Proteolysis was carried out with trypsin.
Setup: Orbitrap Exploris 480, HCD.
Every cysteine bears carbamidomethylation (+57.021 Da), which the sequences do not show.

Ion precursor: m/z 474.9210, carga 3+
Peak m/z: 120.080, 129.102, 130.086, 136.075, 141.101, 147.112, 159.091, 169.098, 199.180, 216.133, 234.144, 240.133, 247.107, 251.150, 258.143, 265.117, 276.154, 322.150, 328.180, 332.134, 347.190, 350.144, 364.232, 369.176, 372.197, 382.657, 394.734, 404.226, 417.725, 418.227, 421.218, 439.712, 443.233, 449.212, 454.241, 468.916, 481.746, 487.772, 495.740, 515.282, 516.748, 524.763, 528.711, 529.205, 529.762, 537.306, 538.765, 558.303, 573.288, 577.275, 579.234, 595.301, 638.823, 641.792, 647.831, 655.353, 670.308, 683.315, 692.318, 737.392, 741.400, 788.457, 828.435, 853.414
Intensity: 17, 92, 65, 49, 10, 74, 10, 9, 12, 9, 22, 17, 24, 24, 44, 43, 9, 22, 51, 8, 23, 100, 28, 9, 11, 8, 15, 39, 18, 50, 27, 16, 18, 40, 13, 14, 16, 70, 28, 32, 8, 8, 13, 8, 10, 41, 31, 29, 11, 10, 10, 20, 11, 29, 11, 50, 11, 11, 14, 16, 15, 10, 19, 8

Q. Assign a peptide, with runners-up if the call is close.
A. [Gln->pyro-Glu]-QTHVWSRPTLSK (99%)

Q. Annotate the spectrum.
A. 147.112 [y1] | 234.144 [y2] | 788.457 [y7] | 394.734 [y7++] | 487.772 [y8++] | 537.306 [y9++] | 404.226 [y10+++] | 350.144 [b3] | 449.212 [b4] | 439.712 [b7++] | 538.765 [b9++] | 595.301 [b10++] | 638.823 [b11++] | 129.102 [y1-H2O] | 130.086 [y1-NH3] | 216.133 [y2-H2O] | 332.134 [b3-H2O] | 529.762 [b9-H2O++] | 322.150 [a3] | 421.218 [a4] | 468.916 [precursor-H2O+++] | 159.091 [imm W]